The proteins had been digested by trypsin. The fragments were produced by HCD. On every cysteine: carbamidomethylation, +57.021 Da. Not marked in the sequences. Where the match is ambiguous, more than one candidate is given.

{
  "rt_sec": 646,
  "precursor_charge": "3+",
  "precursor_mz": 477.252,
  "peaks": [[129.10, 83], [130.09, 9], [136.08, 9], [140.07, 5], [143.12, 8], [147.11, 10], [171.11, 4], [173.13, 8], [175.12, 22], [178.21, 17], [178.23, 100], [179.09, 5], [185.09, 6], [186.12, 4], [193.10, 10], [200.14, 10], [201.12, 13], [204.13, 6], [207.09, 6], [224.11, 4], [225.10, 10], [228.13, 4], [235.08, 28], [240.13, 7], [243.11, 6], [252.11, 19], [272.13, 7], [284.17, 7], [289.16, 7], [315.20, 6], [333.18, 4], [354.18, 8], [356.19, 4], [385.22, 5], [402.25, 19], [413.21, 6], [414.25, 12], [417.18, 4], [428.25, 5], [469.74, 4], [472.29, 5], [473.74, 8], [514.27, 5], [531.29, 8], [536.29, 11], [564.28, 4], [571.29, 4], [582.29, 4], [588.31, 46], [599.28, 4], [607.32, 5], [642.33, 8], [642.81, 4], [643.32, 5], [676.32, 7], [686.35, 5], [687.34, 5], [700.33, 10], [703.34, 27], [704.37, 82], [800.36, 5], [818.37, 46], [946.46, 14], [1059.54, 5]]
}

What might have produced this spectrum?
1) KQNLKDDGELNR (prob. 0.99)

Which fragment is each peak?
588.31 [y_5] | 818.37 [y_7] | 703.34 [y_6] | 175.12 [y_1] | 402.25 [y_3] | 946.46 [y_8] | 531.29 [y_4] | 354.18 [b_3-NH3] | 473.74 [y_8++] | 289.16 [y_2] | 240.13 [b_2-NH3] | 272.13 [y_2-NH3] | 413.21 [b_7-NH3++] | 643.32 [y_11-NH3++ 13C] | 1059.54 [y_9] | 385.22 [y_3-NH3] | 800.36 [y_7-H2O] | 642.81 [y_11-NH3++] | 356.19 [internal QNL]

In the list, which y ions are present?
y1, y2, y3, y4, y5, y6, y7, y8 and y9.

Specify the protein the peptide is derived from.
S5 DRBM domain-containing protein (At1g64880, A0A178WD24), residues 128 to 139; the same sequence is also encoded elsewhere (other genes: 2).